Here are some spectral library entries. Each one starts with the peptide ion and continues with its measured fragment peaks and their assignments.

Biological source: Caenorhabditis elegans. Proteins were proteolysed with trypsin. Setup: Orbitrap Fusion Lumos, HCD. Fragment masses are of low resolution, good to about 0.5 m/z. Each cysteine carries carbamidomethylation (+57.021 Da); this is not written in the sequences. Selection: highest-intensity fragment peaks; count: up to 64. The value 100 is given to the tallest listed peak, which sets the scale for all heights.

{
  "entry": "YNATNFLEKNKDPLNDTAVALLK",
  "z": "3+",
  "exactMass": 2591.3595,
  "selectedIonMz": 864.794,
  "peaks": [[233.09,21],[260.21,28,"y2"],[261.09,14],[278.14,71,"b2"],[349.13,29,"b3"],[373.36,12,"y3"],[444.36,15,"y4"],[572.36,11],[578.12,70,"y11++"],[614.32,12,"y6"],[645.52,11],[678.46,14],[683.76,13],[694.59,15],[699.39,14,"y13++"],[711.23,43,"b6"],[712.18,22,"b6 isotope"],[715.46,23,"y7"],[719.91,49,"b12++"],[720.59,62],[749.11,24],[772.76,35],[811.00,44],[814.38,11],[820.93,31,"y15++"],[824.71,16],[830.58,13,"y8"],[847.23,13],[853.69,19],[859.42,100],[876.23,16],[878.50,12],[885.09,24,"y16++"],[885.73,21],[936.78,13],[941.76,43,"y17++"],[942.57,14],[944.52,36,"y9"],[945.56,23,"y9 isotope"],[946.74,11],[1015.42,25],[1026.27,15],[1029.10,11],[1063.92,20],[1072.56,71,"y19++"],[1075.56,10],[1086.25,19],[1102.19,11],[1110.93,33,"b20++"],[1114.23,10],[1123.02,62,"y20++"],[1149.88,10],[1154.61,74,"y11"],[1155.75,64,"y11 isotope"],[1157.95,19],[1158.83,60],[1161.68,11],[1162.53,11],[1167.75,20],[1215.63,28],[1221.14,24],[1224.21,11],[1269.74,24,"y12"],[1270.82,14,"y12 isotope"]]
}
Confidence: 0.99

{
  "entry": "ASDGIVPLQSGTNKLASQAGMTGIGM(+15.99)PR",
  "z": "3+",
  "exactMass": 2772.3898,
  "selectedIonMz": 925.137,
  "peaks": [[201.12,4],[242.15,3],[286.17,4],[331.06,7,"b4"],[373.06,3],[399.20,3],[416.24,11,"a5"],[426.18,6,"b5-H2O"],[430.14,4],[444.23,17,"b5"],[476.30,4,"y4"],[498.30,4],[515.32,9,"a6"],[525.37,5,"b6-H2O"],[543.37,10,"b6"],[646.35,6,"y6"],[693.54,3],[706.28,5],[744.31,3],[777.69,5],[824.36,4],[826.47,4],[846.34,4],[849.53,5],[868.48,4],[871.39,5],[888.57,4],[909.67,3],[914.70,4],[916.79,8],[917.91,4],[920.05,6,"b19++"],[920.85,5],[921.52,5],[922.50,5],[932.84,3],[935.40,8,"y9"],[947.01,8,"y19++"],[948.28,6],[949.38,5],[950.73,3],[1006.60,7,"y10"],[1010.11,4],[1011.06,8,"y20++"],[1020.02,3],[1054.50,6],[1066.04,3],[1067.76,3,"y21++"],[1072.18,6],[1083.89,18,"b23-H2O++"],[1084.50,16],[1100.75,5],[1107.47,11,"y22-H2O++ or y22-NH3++"],[1116.21,100,"y22++"],[1117.40,3],[1118.42,11],[1133.64,6],[1144.40,4],[1150.53,5],[1157.02,3],[1165.76,22,"y23++"],[1221.68,3,"y12"],[1292.52,7,"y13"],[1293.49,4,"y13 isotope"]]
}
Confidence: 0.95

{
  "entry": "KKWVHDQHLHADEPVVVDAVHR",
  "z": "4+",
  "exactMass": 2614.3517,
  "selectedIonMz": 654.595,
  "peaks": [[241.74,9,"y4++"],[348.67,11],[444.79,8],[482.35,14,"y4"],[519.88,13],[542.49,34,"b4 or b13+++"],[548.51,12],[569.44,10],[572.81,8],[574.79,100,"b14+++"],[585.66,8],[597.41,54,"y5"],[598.21,18],[607.37,14],[611.63,11],[620.46,14],[621.89,15],[622.78,10],[625.90,13],[626.95,14],[631.10,15],[632.04,9],[632.92,9],[633.53,14],[640.23,22],[640.92,13],[643.63,10],[645.86,13],[647.48,9],[648.51,32],[649.29,12],[649.93,8],[651.21,24],[663.24,8],[665.14,12],[679.56,11,"b5"],[693.54,14],[696.50,46,"y6"],[721.32,8],[732.18,12],[742.02,19],[748.70,22,"b12++"],[757.44,11],[759.01,8],[769.69,7],[778.61,8],[781.40,19],[791.92,13],[795.45,31,"y7"],[797.33,9],[807.68,8],[813.13,32,"b13++"],[847.65,10,"y15++"],[849.04,11],[852.87,10],[859.76,9],[861.67,8,"b14++"],[879.36,10],[896.62,8],[902.24,10],[911.23,67,"b15++"],[912.41,10],[923.32,13],[960.69,54,"b16++"]]
}
Confidence: 0.99

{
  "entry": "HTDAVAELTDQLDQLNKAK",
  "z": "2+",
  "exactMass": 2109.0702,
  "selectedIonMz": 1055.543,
  "peaks": [[218.70,9],[239.13,42,"b2"],[346.45,9],[354.13,19,"b3"],[369.38,15],[425.12,25,"b4"],[460.43,19],[496.36,12],[506.24,12,"b5-H2O"],[524.29,51,"b5"],[573.60,10],[587.37,11],[595.26,24,"b6"],[701.49,19,"y6"],[710.58,9],[724.27,24,"b7"],[767.38,9],[784.58,8],[816.48,14,"y7"],[835.89,11],[837.40,21,"b8"],[870.04,8],[879.25,8,"y16++"],[882.42,8],[915.86,8],[925.72,11],[936.40,45,"y17++"],[937.32,21],[938.39,15],[948.72,18],[953.92,8],[960.14,9],[966.38,7],[973.59,10],[982.47,23,"b18++"],[983.30,17],[987.02,18,"y18++"],[991.08,8],[993.57,12],[998.46,15],[1007.30,9],[1014.15,16],[1028.85,8],[1033.53,8],[1035.46,11,"b10-H2O"],[1037.84,19],[1040.90,42],[1046.45,100,"p-H2O++"],[1047.18,38],[1049.45,8],[1052.25,10],[1053.40,29,"b10"],[1057.59,19,"y9"],[1074.86,8],[1113.17,8],[1141.60,12],[1142.77,8],[1181.48,14,"b11"],[1207.04,8],[1227.57,10],[1273.63,19,"y11"],[1289.70,25],[1386.67,9,"y12"],[1387.44,8]]
}
Confidence: 0.99

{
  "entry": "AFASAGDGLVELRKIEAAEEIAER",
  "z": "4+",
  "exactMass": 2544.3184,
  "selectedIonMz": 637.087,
  "peaks": [[212.11,6],[219.12,31,"b2"],[220.15,5],[233.24,5],[261.16,3],[290.21,7,"b3"],[331.25,3],[359.24,4,"b4-H2O"],[375.26,3,"y3"],[386.50,3],[402.07,4],[488.35,4,"y4"],[492.45,3],[611.51,4],[617.31,4,"y5"],[621.04,5],[642.95,17,"y17+++"],[656.11,4],[662.66,9],[673.65,3],[681.42,6],[691.97,3],[695.75,8],[696.55,3],[700.36,44,"y19+++"],[707.95,3,"y12++"],[712.40,4],[717.99,6],[720.40,4],[724.13,54,"y20+++"],[733.42,5],[735.12,3],[739.33,7],[746.28,6,"y6"],[747.04,8],[747.67,3],[748.48,3],[753.14,72,"y21+++"],[756.31,10],[764.61,7,"y13++"],[765.42,8],[770.84,22],[775.96,3],[776.86,100,"y22+++"],[798.14,3],[817.43,4,"y7"],[829.26,23,"y14++ or b16++"],[830.52,3],[833.08,4],[871.19,4],[878.49,19,"y15++"],[879.25,23],[888.35,5,"y8"],[935.17,4,"y16++"],[935.96,4],[963.58,16,"y17++"],[964.31,14],[993.16,4],[1017.39,7,"y9"],[1018.44,4],[1021.44,13,"y18++"],[1049.70,22,"y19++"],[1050.35,16],[1085.54,11,"y20++"]]
}
Confidence: 0.99